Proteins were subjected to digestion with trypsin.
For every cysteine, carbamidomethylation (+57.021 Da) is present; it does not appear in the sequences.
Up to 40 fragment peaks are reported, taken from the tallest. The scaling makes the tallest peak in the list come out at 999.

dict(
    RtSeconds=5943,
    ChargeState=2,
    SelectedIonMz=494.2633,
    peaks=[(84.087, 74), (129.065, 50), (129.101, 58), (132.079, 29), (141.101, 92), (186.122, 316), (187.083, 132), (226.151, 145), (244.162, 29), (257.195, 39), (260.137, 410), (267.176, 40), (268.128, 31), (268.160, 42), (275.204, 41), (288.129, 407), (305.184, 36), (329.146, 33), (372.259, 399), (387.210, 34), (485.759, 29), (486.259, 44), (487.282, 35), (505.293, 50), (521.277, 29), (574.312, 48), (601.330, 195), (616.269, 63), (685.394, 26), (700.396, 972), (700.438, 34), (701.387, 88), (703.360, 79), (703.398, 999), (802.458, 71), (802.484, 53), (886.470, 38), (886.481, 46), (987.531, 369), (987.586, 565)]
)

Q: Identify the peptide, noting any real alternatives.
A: TWVNDPKK
Probability: 99%

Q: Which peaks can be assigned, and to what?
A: 275.204 y2 | 372.259 y3 | 487.282 y4 | 601.330 y5 | 700.396 y6 | 886.481 y7 | 288.129 b2 | 387.210 b3 | 616.269 b5 | 129.101 y1-18 | 257.195 y2-18 | 260.137 a2 | 485.759 p-17^2+ | 329.146 int. VND

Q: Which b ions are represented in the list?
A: b2, b3 and b5.

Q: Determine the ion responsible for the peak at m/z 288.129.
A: The identity of the m/z 288.129 peak is b2: the first 2 residues (TW), charge 1+.

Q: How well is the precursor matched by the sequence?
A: Compared with the calculated m/z (494.2665), the error amounts to -6.6 ppm.